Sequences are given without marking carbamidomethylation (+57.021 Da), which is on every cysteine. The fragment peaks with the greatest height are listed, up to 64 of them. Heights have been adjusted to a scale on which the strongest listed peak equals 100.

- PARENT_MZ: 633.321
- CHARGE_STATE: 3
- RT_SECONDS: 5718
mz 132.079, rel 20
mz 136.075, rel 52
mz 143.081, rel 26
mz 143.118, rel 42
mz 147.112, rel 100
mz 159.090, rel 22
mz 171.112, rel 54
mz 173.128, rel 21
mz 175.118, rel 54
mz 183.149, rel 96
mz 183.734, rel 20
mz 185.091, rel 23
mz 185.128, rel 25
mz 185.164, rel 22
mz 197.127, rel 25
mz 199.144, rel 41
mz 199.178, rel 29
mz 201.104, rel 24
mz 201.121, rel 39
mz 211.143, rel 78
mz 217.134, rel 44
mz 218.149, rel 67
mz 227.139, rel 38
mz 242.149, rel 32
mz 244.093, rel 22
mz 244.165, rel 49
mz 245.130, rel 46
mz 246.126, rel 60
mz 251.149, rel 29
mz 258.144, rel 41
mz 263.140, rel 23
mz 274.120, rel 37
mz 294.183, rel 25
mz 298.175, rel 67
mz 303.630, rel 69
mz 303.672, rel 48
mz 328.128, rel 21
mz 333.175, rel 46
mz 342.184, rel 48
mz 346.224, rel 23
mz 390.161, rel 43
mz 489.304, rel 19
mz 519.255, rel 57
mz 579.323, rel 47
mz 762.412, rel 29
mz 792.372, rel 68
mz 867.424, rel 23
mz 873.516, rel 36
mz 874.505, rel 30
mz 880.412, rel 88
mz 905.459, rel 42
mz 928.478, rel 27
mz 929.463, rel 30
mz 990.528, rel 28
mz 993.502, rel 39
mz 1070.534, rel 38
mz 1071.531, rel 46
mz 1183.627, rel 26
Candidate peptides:
1) HLISGAEDGLICIWDAK, very strong
Modified residues: only the fixed ones; Formula: C84H132N22O26S; Theoretical neutral mass: 1896.9404 Da; Explained intensity: 33%; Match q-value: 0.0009; Source protein: p21-activated protein kinase-interacting protein 1 (PAK1IP1, Q9NWT1); Protein positions: 95-111; Taxon: Homo sapiens; Order taken from the database: H1-L2, I3-A6, E7-G9, C12-I13
Interpreted peaks: y1 147.112, immonium W 159.090, y2-NH3 201.121, b4-H2O^2 217.134, y2 218.149, b2 251.149, internal-ISG 258.144, y3 333.175, b3-H2O 346.224, y4 519.255, b6 579.323, y6 792.372, b16-H2O^2 867.424, b9 880.412, y7 905.459, b10 993.502

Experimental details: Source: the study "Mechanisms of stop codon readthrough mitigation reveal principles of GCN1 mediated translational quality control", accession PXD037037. Species listed for the study: Caenorhabditis elegans and Homo sapiens. The proteins were cleaved with trypsin. Fragmentation by HCD; spectra measured on Q Exactive HF.